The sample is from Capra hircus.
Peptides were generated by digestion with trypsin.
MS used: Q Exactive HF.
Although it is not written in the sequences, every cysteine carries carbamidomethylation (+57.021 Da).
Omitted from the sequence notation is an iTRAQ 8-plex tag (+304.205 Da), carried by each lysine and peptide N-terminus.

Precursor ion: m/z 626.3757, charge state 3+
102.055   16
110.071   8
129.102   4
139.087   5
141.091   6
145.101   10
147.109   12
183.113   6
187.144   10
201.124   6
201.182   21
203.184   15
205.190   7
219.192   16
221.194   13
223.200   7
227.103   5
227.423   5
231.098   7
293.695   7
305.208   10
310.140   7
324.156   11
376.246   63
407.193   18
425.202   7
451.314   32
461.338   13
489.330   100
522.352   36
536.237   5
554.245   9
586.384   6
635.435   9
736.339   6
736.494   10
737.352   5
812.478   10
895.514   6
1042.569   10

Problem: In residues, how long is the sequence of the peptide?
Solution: Number of residues: 12.

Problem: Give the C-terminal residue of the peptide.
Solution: K, lysine.

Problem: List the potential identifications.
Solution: ALPPETEVTLAK, probability 99%

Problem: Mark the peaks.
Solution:
ion	m/z
imm. E	102.055
int(VT-H2O)	183.113
int(VT)	201.124
int(PE)	227.103
int(ET)	231.098
cleaved tag	305.208
int(PPE)	324.156
b1	376.246
int(PPET)	425.202
y1	451.314
a2	461.338
b2	489.330
y2	522.352
int(PPETE)	554.245
b3	586.384
y3	635.435
b5	812.478
b6-H2O	895.514
b7	1042.569